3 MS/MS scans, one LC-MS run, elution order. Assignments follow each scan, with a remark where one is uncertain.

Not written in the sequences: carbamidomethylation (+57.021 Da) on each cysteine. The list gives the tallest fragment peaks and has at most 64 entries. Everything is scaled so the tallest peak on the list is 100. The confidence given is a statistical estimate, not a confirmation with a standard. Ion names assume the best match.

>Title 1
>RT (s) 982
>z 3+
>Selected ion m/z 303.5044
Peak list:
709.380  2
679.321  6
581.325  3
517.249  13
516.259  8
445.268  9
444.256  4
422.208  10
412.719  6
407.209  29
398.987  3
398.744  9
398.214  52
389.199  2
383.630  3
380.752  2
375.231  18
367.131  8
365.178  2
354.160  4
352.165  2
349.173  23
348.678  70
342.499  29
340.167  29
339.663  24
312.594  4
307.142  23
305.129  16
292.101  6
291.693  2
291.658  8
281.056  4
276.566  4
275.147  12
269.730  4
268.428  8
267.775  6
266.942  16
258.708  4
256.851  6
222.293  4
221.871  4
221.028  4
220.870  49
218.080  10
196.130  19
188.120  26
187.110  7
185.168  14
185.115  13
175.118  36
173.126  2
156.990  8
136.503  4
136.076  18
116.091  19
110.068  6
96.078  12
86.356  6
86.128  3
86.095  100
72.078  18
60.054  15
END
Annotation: -
Sequence: unidentified

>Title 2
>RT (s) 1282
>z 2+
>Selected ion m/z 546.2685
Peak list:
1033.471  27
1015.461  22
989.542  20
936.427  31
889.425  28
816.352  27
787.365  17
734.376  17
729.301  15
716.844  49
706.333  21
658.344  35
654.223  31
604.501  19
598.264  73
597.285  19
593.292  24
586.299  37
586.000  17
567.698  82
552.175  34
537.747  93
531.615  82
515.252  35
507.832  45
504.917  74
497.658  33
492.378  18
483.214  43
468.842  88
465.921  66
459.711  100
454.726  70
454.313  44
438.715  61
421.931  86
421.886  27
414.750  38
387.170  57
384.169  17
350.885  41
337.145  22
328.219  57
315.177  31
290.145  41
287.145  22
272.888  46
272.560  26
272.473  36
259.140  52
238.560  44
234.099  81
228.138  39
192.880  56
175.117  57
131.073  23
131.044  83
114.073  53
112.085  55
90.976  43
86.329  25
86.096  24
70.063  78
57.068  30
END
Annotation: -
Sequence: unknown

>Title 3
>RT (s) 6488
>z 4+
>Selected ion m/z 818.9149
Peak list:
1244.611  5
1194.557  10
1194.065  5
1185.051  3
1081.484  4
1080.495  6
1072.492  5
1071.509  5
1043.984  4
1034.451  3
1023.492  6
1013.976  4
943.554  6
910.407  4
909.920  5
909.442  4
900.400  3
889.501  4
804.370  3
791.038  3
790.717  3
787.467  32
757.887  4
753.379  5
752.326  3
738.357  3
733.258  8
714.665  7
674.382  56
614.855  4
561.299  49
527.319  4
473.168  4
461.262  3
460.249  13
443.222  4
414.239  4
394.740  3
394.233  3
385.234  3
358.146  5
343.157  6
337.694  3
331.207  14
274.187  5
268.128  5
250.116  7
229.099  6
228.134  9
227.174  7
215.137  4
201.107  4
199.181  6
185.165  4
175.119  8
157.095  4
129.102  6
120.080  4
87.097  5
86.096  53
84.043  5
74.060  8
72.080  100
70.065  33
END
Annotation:
  175.119 y1+ +R
  274.187 y2+ +V
  331.207 y3+ +G
  460.249 y4+ +E
  561.299 y5+ +T
  674.382 y6+ +I
  337.694 y6++
  787.467 y7+ +L
  394.233 y7++
  943.554 y9+ +GV
  614.855 y12++ +PST
  889.501 y17++
  228.134 b3+ +AGV
  1071.509 b19++
  1194.065 b22++ +STG
  443.222 y4-NH3+
  385.234 y7-H2O++
  1013.976 b18-H2O++
  1185.051 b22-H2O++
  199.181 internal LI-CO
  201.107 internal PM-CO
  215.137 internal TL
  227.174 internal LI
  229.099 internal PM
  473.168 internal PMED
  733.258 internal PMEDME
  70.065 immonium P
  72.080 immonium V
  74.060 immonium T
  86.096 immonium L/I
  120.080 immonium F
  1194.557 b22++ 13C
Sequence: AGVPMEDMEFIQFHPTTLPSTGVLITEGVR
Certainty: probable
Chemical formula: C146H230N36O45S2
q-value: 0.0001

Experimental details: Taxon: Haloferax mediterranei ATCC 33500. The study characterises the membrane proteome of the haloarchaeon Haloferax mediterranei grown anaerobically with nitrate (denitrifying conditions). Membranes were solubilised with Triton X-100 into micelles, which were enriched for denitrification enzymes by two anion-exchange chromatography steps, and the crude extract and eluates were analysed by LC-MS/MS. Sample details: strain: R-4 (ATCC 33500); material: membrane fraction (detergent micelles); genotype: wild type; treatment: anaerobic with 50 mM nitrate (denitrifying); time: 6 days anaerobic incubation; medium: 20% salt water with 0.5% yeast extract; extract: Triton X-100 solubilised membrane proteins; method: reversed-phase peptide LC, positive ESI QTOF, Auto MS/MS. The enzyme used for digestion was trypsin. The spectra were recorded with CID fragmentation.